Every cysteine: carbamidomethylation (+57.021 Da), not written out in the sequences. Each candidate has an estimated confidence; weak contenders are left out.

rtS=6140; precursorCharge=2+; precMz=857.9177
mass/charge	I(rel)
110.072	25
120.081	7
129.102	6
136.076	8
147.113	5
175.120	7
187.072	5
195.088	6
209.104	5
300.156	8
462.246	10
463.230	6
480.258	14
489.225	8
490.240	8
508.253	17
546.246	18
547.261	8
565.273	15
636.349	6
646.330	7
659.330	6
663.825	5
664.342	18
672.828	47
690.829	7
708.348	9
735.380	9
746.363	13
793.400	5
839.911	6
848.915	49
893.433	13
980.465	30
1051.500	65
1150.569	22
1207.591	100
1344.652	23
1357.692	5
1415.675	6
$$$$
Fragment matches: 175.120 is y1 | 489.225 is y4 | 546.246 is y5 | 659.330 is y6 | 746.363 is y7 | 893.433 is y8 | 980.465 is y9 | 1051.500 is y10 | 1150.569 is y11 | 1207.591 is y12 | 1344.652 is y13 | 672.828 is y13++ | 1415.675 is y14 | 708.348 is y14++ | 793.400 is y16++ | 187.072 is b2 | 300.156 is b3 | 508.253 is b5 | 565.273 is b6 | 664.342 is b7 | 735.380 is b8 | 663.825 is y13-H2O++ | 490.240 is b5-H2O | 547.261 is b6-H2O | 646.330 is b7-H2O | 480.258 is a5 | 636.349 is a7 | 848.915 is p-H2O++ | 195.088 is internal HG | 209.104 is internal AH | 110.072 is H immonium | 120.081 is F immonium
Assignment: EGLAHGVASFSLGPCGR
Conf.: high
PTMs: only the fixed ones
Molecular formula: C73H115N23O23S
Theoretical neutral mass: 1713.8257 Da
Precursor error: -2.8 ppm
Intensity explained: 92%
Backbone bonds with an ion: 14 of 16
Protein's organism: Homo sapiens
Measured neutral mass: 1713.821 Da
Stretches of unproven order: P14-G16

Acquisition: The material is from Homo sapiens. Recorded for this sample: material: stimulated saliva; extract: LysC and trypsin digest; method: nano-LC C18 reversed phase, Q Exactive HF, top12 DDA HCD. The fragmentation method was HCD.